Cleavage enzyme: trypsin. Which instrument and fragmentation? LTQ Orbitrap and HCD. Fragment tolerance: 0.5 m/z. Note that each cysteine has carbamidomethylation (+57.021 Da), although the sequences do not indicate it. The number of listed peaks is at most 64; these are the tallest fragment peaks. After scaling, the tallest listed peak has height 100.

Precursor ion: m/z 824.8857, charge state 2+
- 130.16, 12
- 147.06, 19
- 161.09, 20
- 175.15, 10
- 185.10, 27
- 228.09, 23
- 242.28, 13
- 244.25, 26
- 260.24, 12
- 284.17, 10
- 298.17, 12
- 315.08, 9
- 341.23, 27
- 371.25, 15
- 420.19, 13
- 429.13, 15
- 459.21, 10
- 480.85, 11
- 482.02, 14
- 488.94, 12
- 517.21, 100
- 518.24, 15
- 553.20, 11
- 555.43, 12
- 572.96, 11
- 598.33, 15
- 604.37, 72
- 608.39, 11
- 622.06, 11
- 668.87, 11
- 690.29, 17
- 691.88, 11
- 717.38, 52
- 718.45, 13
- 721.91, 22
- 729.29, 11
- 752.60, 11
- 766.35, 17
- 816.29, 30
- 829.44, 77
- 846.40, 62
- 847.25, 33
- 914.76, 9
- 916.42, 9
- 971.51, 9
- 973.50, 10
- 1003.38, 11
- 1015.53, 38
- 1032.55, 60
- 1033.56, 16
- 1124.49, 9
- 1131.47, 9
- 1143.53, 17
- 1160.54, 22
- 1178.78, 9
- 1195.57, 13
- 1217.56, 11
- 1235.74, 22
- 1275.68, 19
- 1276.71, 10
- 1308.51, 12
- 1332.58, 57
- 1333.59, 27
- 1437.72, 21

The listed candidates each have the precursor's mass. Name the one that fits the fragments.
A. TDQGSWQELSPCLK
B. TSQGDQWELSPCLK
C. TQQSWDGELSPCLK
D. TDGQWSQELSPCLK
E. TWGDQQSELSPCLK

B - TSQGDQWELSPCLK.

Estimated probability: 99%
Ions assigned:
mz,ion
147.06,y1
161.09,a2
260.24,y2
420.19,y3
517.21,y4
518.24,y4 13C
604.37,y5
717.38,y6
718.45,y6 13C
846.40,y7
847.25,y7 13C
1032.55,y8
1033.56,y8 13C
1143.53,y9-NH3
1160.54,y9
1275.68,y10
1276.71,y10 13C
1332.58,y11
1333.59,y11 13C